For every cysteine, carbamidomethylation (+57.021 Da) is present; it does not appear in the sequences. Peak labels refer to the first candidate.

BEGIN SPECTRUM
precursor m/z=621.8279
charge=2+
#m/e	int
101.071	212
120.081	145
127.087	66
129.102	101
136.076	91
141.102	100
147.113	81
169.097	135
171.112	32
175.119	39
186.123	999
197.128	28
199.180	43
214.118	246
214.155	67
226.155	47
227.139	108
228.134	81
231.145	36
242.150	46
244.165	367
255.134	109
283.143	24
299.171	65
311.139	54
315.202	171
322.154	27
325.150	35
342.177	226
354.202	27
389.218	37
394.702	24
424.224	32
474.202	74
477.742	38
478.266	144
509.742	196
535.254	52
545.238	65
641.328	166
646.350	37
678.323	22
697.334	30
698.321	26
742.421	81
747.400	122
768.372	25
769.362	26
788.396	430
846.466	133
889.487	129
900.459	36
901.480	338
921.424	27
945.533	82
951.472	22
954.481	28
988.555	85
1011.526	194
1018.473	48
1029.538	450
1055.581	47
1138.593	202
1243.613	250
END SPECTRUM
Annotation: 147.113: y(1) +K, 244.165: y(2) +P, 315.202: y(3) +A, 478.266: y(4) +Y, 641.328: y(5) +Y, 788.396: y(6) +F, 394.702: y(6)++, 901.480: y(7) +I, 1029.538: y(8) +Q, 214.118: b(2) +NV, 342.177: b(3) +Q, 129.102: y(1)-H2O, 226.155: y(2)-H2O, 227.139: y(2)-NH3, 325.150: b(3)-NH3, 186.123: a(2), 141.102: int AP-CO, 169.097: int AP, 214.155: int QI-CO, 228.134: int VQ, 242.150: int QI, 283.143: int FY-CO, 311.139: int FY, 389.218: int QIF, 424.224: int IFY, 474.202: int FYY, 545.238: int FYYA, 101.071: imm(Q), 120.081: imm(F), 136.076: imm(Y)
Peptide call: NVQIFYYAPK
ID confidence: 99%
Modified residues: none | Explained intensity: 68% | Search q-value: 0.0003

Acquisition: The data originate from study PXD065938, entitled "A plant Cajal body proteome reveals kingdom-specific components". The sample under study is from Nicotiana benthamiana. Sample conditions: material: leaf nuclear fractions and isolated Cajal bodies; extract: fluorescence-activated sorted nuclei and particles, crosslink reversed; method: label-free, Orbitrap Exploris 480, top20 HCD; pooled peak list. Proteolytic enzyme: trypsin. Note that fragments of known charge are reported as if singly charged.